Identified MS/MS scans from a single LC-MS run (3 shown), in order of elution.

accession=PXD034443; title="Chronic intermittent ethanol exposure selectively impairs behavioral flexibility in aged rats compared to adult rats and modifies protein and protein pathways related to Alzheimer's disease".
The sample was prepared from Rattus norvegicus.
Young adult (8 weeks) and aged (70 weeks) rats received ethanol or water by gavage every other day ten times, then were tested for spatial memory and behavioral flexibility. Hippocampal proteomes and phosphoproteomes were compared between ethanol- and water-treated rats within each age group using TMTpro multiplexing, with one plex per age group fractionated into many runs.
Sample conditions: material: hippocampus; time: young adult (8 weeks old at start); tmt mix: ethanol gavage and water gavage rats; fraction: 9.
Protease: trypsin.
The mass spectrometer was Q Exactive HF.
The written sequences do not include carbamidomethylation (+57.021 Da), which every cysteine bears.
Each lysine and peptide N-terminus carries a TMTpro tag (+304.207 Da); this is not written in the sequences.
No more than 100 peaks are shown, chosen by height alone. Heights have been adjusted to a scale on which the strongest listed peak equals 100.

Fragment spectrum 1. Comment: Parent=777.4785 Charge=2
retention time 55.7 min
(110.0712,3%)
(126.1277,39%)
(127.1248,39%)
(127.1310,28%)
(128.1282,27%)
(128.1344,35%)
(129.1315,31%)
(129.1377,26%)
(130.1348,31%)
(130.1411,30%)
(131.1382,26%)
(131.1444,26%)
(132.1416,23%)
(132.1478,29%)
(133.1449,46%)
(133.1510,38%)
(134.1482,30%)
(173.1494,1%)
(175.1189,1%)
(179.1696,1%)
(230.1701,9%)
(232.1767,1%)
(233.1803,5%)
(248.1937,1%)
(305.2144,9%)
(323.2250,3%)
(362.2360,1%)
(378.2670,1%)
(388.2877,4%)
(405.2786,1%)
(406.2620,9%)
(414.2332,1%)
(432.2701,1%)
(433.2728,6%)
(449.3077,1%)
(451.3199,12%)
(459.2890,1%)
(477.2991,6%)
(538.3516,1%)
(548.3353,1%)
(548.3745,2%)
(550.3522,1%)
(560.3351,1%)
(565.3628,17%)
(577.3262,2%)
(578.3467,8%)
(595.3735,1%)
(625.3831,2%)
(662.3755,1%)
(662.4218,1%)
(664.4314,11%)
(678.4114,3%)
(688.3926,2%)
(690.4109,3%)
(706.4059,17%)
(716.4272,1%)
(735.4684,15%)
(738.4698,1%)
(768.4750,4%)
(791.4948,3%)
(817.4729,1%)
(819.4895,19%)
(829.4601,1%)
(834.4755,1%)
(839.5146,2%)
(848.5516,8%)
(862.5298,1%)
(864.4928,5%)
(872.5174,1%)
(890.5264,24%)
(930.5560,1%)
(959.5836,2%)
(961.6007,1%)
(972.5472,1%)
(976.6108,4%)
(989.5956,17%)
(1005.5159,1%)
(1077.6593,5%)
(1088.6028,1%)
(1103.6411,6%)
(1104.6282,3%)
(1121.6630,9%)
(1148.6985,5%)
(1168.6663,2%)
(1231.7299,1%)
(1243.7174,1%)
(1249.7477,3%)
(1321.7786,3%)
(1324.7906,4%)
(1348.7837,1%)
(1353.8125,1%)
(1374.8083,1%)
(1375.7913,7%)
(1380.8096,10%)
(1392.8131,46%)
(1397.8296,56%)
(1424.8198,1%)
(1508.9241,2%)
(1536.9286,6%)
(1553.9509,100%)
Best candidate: TATQLAVNK
Estimated confidence: 99%
Lower-ranked matches: none in contention
Chemical formula: C56[13C]14H122N14[15N]4O20 | Precursor error: -0.6 ppm | Intensity explained: 79%
Assigned peaks: 451.3199 (y(1)) | 565.3628 (y(2)) | 664.4314 (y(3)) | 735.4684 (y(4)) | 848.5516 (y(5)) | 976.6108 (y(6)) | 1077.6593 (y(7)) | 1148.6985 (y(8)) | 406.2620 (b(1)) | 477.2991 (b(2)) | 578.3467 (b(3)) | 706.4059 (b(4)) | 819.4895 (b(5)) | 890.5264 (b(6)) | 989.5956 (b(7)) | 1103.6411 (b(8)) | 548.3353 (y(2)-NH3) | 959.5836 (y(6)-NH3) | 459.2890 (b(2)-H2O) | 560.3351 (b(3)-H2O) | 688.3926 (b(4)-H2O) | 872.5174 (b(6)-H2O) | 378.2670 (a(1)) | 449.3077 (a(2)) | 550.3522 (a(3)) | 678.4114 (a(4)) | 791.4948 (a(5)) | 862.5298 (a(6)) | 961.6007 (a(7)) | 768.4750 (parent-H2O^2) | 1553.9509 (parent) | 414.2332 (internal ATQL) | 305.2144 (whole tag) | 126.1277 (reporter ion) | 127.1248 (reporter ion) | 127.1310 (reporter ion) | 128.1282 (reporter ion) | 128.1344 (reporter ion) | 129.1315 (reporter ion) | 129.1377 (reporter ion) | 130.1348 (reporter ion) | 130.1411 (reporter ion) | 131.1382 (reporter ion) | 131.1444 (reporter ion) | 132.1416 (reporter ion) | 132.1478 (reporter ion) | 133.1449 (reporter ion) | 133.1510 (reporter ion) | 134.1482 (reporter ion)
Likely also present: TGNLPANMK, 2+, precursor 777.45. Ions: 577.3262 (b(3)) | 690.4109 (b(4)) | 864.4928 (y(5)) | 972.5472 (b(7))

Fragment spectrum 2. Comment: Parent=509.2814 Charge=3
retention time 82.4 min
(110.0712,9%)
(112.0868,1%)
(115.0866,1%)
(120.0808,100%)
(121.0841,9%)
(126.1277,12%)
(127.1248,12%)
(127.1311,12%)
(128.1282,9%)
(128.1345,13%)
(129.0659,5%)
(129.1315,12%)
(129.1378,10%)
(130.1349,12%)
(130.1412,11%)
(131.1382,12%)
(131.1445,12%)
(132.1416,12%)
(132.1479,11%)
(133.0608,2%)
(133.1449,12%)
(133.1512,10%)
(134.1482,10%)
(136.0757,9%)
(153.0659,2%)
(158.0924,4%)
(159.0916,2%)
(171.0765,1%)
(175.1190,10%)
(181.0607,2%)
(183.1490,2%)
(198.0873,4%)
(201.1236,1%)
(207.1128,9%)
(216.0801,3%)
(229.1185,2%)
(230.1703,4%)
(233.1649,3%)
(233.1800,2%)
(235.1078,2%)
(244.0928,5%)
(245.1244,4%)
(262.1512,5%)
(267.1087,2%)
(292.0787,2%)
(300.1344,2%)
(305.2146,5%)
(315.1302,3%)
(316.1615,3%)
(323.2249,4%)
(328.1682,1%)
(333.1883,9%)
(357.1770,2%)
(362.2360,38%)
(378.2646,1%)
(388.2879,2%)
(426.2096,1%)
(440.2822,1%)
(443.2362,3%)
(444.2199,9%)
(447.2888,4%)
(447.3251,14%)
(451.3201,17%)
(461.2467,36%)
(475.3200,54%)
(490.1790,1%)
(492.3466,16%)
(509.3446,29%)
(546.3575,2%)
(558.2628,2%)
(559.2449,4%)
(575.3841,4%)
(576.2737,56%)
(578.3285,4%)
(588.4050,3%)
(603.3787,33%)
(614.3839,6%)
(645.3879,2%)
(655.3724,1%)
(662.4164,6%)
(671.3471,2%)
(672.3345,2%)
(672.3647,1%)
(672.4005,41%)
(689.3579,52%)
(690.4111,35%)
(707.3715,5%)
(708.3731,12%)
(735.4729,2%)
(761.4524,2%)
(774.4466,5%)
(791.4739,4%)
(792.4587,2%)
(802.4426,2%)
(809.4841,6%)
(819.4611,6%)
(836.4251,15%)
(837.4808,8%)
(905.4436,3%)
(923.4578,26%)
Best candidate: GLQSFLDQASR
Estimated confidence: 99%
Lower-ranked matches: none in contention
Chemical formula: C60[13C]7H109N17[15N]2O21 | Precursor error: +0.2 ppm | Intensity explained: 81%
Assigned peaks: 175.1190 (y(1)) | 262.1512 (y(2)) | 333.1883 (y(3)) | 461.2467 (y(4)) | 576.2737 (y(5)) | 689.3579 (y(6)) | 836.4251 (y(7)) | 923.4578 (y(8)) | 362.2360 (b(1)) | 475.3200 (b(2)) | 603.3787 (b(3)) | 690.4111 (b(4)) | 837.4808 (b(5)) | 158.0924 (y(1)-NH3) | 245.1244 (y(2)-NH3) | 316.1615 (y(3)-NH3) | 443.2362 (y(4)-H2O) | 444.2199 (y(4)-NH3) | 558.2628 (y(5)-H2O) | 559.2449 (y(5)-NH3) | 671.3471 (y(6)-H2O) | 672.3345 (y(6)-NH3) | 905.4436 (y(8)-H2O) | 672.4005 (b(4)-H2O) | 819.4611 (b(5)-H2O) | 447.3251 (a(2)) | 575.3841 (a(3)) | 662.4164 (a(4)) | 809.4841 (a(5)) | 201.1236 (internal LD-CO) | 207.1128 (internal SF-CO) | 229.1185 (internal LD) | 235.1078 (internal SF) | 244.0928 (internal DQ) | 315.1302 (internal DQA) | 357.1770 (internal LDQ) | 112.0868 (imm(R-NH3)) | 120.0808 (imm(F)) | 305.2146 (whole tag) | 126.1277 (reporter ion) | 127.1248 (reporter ion) | 127.1311 (reporter ion) | 128.1282 (reporter ion) | 128.1345 (reporter ion) | 129.1315 (reporter ion) | 129.1378 (reporter ion) | 130.1349 (reporter ion) | 130.1412 (reporter ion) | 131.1382 (reporter ion) | 131.1445 (reporter ion) | 132.1416 (reporter ion) | 132.1479 (reporter ion) | 133.1449 (reporter ion) | 133.1512 (reporter ion) | 134.1482 (reporter ion) | 121.0841 (imm(F) 13C)

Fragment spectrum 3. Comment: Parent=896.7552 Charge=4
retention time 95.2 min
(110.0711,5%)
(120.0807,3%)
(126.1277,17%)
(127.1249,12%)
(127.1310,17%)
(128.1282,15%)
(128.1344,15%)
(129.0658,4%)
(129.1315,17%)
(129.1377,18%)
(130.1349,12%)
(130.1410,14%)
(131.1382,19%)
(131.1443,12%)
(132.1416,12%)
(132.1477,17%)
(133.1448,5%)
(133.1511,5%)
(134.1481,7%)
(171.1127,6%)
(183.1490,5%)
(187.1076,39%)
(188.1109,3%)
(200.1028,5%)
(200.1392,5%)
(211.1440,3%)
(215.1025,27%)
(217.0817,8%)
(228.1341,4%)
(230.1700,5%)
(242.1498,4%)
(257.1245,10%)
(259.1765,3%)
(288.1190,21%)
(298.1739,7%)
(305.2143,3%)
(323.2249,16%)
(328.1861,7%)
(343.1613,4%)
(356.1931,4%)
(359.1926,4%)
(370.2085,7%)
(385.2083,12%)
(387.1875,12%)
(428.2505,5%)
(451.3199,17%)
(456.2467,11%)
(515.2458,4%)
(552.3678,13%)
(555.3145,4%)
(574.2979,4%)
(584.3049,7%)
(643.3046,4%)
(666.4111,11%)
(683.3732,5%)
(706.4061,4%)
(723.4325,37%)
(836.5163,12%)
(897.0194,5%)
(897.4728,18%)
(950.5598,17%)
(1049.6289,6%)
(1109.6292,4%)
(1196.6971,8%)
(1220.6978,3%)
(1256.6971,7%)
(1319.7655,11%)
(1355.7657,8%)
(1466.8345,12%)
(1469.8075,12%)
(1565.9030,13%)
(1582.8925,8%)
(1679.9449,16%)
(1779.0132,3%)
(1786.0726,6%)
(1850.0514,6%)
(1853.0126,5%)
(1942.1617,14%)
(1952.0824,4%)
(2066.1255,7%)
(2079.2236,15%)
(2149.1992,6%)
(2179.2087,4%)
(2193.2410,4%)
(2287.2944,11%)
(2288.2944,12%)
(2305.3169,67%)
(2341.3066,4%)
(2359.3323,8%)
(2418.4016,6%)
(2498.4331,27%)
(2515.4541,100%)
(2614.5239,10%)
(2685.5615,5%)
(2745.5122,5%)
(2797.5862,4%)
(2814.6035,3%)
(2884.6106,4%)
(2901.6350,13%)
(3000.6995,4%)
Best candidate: DVLGAQVSEAVPLPEHGVSVVFVNLGNTK
Estimated confidence: 90%
Lower-ranked matches: none in contention
Chemical formula: C149[13C]14H265N37[15N]4O48 | Precursor error: +0.3 ppm | Intensity explained: 39%
Assigned peaks: 451.3199 (y(1)) | 552.3678 (y(2)) | 666.4111 (y(3)) | 723.4325 (y(4)) | 836.5163 (y(5)) | 950.5598 (y(6)) | 1049.6289 (y(7)) | 1196.6971 (y(8)) | 1582.8925 (y(28)^2) | 706.4061 (y(4)-NH3) | 2193.2410 (y(18)-H2O) | 242.1498 (internal LGA) | 257.1245 (internal GAQ) | 288.1190 (internal SEA) | 356.1931 (internal GAQV) | 370.2085 (internal LGAQ) | 387.1875 (internal VSEA) | 574.2979 (internal PLPEH) | 110.0711 (imm(H)) | 120.0807 (imm(F)) | 305.2143 (whole tag) | 126.1277 (reporter ion) | 127.1249 (reporter ion) | 127.1310 (reporter ion) | 128.1282 (reporter ion) | 128.1344 (reporter ion) | 129.1315 (reporter ion) | 129.1377 (reporter ion) | 130.1349 (reporter ion) | 130.1410 (reporter ion) | 131.1382 (reporter ion) | 131.1443 (reporter ion) | 132.1416 (reporter ion) | 132.1477 (reporter ion) | 133.1448 (reporter ion) | 133.1511 (reporter ion) | 134.1481 (reporter ion)